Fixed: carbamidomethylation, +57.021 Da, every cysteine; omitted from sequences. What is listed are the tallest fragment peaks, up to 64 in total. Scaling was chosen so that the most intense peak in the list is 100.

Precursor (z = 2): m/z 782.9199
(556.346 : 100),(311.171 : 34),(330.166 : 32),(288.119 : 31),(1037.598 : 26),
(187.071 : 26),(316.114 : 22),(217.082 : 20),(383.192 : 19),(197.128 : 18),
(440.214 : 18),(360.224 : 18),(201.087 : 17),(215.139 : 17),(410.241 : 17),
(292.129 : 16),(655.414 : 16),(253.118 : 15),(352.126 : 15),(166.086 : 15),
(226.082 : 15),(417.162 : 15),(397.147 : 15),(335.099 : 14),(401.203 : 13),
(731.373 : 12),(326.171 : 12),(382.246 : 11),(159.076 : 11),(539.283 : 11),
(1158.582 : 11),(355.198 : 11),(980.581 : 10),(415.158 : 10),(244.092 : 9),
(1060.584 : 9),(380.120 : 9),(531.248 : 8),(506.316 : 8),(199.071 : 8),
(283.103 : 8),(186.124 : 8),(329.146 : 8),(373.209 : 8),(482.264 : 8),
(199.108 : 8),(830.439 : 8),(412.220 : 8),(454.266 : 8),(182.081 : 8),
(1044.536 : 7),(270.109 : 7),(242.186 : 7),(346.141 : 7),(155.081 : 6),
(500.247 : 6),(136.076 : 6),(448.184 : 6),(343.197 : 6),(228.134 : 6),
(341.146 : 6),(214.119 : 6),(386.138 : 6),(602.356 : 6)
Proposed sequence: ENGNIGPEVVPVNVK
Confidence: very strong
PTMs: none | Molecular formula: C68H113N19O23 | Calculated mass: 1563.8257 Da | Error: -0.3 ppm | Explained intensity: 36% | Cleavages seen: 7 of 14 | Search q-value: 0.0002 | Protein match: Acetyl-CoA acetyltransferase homolog, mitochondrial (kat-1, Q22100) | Position in protein: 209-223 | Species: Caenorhabditis elegans | Neutral mass: 1563.825 Da | Cleavage: one end was not made by the enzyme | Order not shown by the fragments: E1-N2, G3-N4, P7-V9, P11-V12, N13-K15
Peak identities:
(556.346 : 100) y(5),(311.171 : 34) internal-PVN,(330.166 : 32) ?,(288.119 : 31) ?,(1037.598 : 26) y(10),
(187.071 : 26) ?,(316.114 : 22) ?,(217.082 : 20) ?,(383.192 : 19) internal-GPEV,(197.128 : 18) ?,
(440.214 : 18) ?,(360.224 : 18) y(3),(201.087 : 17) ?,(215.139 : 17) ?,(410.241 : 17) internal-VPVN,
(292.129 : 16) ?,(655.414 : 16) y(6),(253.118 : 15) ?,(352.126 : 15) ?,(166.086 : 15) ?,
(226.082 : 15) b(2)-H2O,(417.162 : 15) ?,(397.147 : 15) b(4)-H2O,(335.099 : 14) ?,(401.203 : 13) ?,
(731.373 : 12) ?,(326.171 : 12) internal-PEV,(382.246 : 11) ?,(159.076 : 11) ?,(539.283 : 11) ?,
(1158.582 : 11) ?,(355.198 : 11) ?,(980.581 : 10) y(9),(415.158 : 10) b(4),(244.092 : 9) b(2),
(1060.584 : 9) ?,(380.120 : 9) ?,(531.248 : 8) ?,(506.316 : 8) ?,(199.071 : 8) ?,
(283.103 : 8) b(3)-H2O,(186.124 : 8) ?,(329.146 : 8) ?,(373.209 : 8) ?,(482.264 : 8) ?,
(199.108 : 8) ?,(830.439 : 8) ?,(412.220 : 8) ?,(454.266 : 8) ?,(182.081 : 8) ?,
(1044.536 : 7) ?,(270.109 : 7) ?,(242.186 : 7) ?,(346.141 : 7) ?,(155.081 : 6) ?,
(500.247 : 6) ?,(136.076 : 6) ?,(448.184 : 6) ?,(343.197 : 6) y(3)-NH3,(228.134 : 6) ?,
(341.146 : 6) ?,(214.119 : 6) ?,(386.138 : 6) ?,(602.356 : 6) ?

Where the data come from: Material from Caenorhabditis elegans was analysed. The enzyme used for digestion was chymotrypsin.